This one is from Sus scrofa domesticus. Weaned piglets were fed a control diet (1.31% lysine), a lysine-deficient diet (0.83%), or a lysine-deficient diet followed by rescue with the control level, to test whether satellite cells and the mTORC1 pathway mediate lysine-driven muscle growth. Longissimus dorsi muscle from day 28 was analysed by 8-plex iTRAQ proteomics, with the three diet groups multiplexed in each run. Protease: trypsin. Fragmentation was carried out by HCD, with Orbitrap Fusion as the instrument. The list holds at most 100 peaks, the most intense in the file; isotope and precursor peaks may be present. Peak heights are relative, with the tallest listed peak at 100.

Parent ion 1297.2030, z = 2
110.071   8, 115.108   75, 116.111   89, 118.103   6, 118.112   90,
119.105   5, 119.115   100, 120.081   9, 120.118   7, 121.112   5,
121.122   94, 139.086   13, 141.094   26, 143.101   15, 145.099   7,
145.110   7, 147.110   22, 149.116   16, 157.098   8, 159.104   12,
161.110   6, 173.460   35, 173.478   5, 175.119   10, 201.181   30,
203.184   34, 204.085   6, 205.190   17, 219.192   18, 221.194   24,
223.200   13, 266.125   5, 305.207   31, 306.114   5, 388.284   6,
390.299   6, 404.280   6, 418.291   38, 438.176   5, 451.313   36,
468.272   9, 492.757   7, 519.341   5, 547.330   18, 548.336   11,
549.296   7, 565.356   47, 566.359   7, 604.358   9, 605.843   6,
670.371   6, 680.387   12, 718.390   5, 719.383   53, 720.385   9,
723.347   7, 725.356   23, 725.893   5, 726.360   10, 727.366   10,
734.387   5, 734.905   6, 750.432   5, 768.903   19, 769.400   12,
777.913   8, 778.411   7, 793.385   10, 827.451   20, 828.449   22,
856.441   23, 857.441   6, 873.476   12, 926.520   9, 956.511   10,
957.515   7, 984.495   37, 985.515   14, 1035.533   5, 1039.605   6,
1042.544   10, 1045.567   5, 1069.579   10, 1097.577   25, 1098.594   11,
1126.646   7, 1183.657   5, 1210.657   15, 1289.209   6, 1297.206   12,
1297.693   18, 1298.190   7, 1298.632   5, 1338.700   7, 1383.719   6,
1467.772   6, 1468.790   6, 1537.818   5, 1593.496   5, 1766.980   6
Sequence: (+304.21)-LEGDHQLLQESLVFDNK(+304.21) (prob. 99%)
Chemical formula: C101[13C]14H185N29[15N]2O36; Calculated monoisotopic mass: 2592.4009 Da; Error: -3.6 ppm; Matched intensity: 62%; Bonds covered: 16 of 16; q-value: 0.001; Neutral mass: 2592.391 Da; Residues whose order the peaks leave open: none
Annotation:
119.12 → reporter ion
121.12 → reporter ion
118.11 → reporter ion
116.11 → reporter ion
115.11 → reporter ion
719.38 → b4
565.36 → y2
418.29 → b1
984.50 → b6
451.31 → y1
1097.58 → b7
856.44 → b5
828.45 → a5
827.45 → y4
768.90 → b11-H2O^2+
547.33 → b2
1210.66 → b8
769.40 → b11-H2O^2+ isotope
680.39 → y3
1297.21 → precursor^2+
548.34 → b2 isotope
956.51 → a6
926.52 → y5
604.36 → b3
720.39 → b4 isotope
110.07 → imm(H)
777.91 → b11^2+
1338.70 → b9
1126.65 → y7
778.41 → b11^2+ isotope
120.12 → reporter ion
957.52 → a6 isotope
566.36 → y2 isotope
1039.61 → y6
1467.77 → b10
390.30 → a1
857.44 → b5 isotope
1383.72 → y9
1766.98 → b13
118.10 → reporter ion
605.84 → b8^2+
119.11 → reporter ion
734.39 → b10^2+
519.34 → a2
121.11 → reporter ion